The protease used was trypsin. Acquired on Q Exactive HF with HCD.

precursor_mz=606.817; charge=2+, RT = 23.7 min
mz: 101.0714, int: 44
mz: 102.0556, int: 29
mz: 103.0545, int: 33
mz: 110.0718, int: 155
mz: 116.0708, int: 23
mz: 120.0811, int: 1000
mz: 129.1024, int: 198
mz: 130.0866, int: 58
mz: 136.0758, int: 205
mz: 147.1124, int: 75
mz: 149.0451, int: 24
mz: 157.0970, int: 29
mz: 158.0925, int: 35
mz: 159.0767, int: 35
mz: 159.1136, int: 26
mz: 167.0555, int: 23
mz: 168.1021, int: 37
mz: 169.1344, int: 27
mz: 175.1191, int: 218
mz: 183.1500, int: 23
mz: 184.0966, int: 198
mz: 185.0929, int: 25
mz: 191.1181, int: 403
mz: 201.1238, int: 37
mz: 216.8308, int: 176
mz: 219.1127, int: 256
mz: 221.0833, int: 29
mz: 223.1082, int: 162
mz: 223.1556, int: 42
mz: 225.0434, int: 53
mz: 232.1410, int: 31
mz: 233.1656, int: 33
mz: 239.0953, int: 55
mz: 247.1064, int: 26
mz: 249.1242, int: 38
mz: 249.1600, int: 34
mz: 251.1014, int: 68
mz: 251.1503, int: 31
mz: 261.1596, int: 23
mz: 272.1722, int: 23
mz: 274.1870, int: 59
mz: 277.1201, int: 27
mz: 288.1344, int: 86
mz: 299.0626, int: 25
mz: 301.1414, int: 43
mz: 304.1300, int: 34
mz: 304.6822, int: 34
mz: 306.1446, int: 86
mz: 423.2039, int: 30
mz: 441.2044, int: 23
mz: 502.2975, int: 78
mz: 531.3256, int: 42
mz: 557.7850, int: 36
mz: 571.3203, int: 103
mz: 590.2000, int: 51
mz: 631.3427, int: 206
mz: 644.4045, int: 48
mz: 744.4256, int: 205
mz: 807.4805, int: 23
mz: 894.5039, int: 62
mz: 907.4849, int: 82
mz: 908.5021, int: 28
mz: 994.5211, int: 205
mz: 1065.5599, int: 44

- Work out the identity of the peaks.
  y1 +R = 175.1191, y2 +V = 274.1870, y3 +K(+100.02) = 502.2975, y4 +E = 631.3427, y5 +I = 744.4256, y6 +Y = 907.4849, y7 +S = 994.5211, y8 +A = 1065.5599, b2 +FA = 219.1127, b3 +S = 306.1446, y1-NH3 = 158.0925, b3-H2O = 288.1344, a2 = 191.1181, AS internal = 159.0767, SY-CO internal = 223.1082, SY internal = 251.1014, imm. E = 102.0556, imm. F = 120.0811, imm. Y = 136.0758

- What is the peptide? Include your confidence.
  - FASYIEK(+100.02)VR	0.99

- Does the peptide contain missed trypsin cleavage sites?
  It has none.

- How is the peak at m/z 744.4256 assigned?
  The ion at m/z 744.4256 is y5, corresponding to the last 5 residues (IEKVR), charge 1+.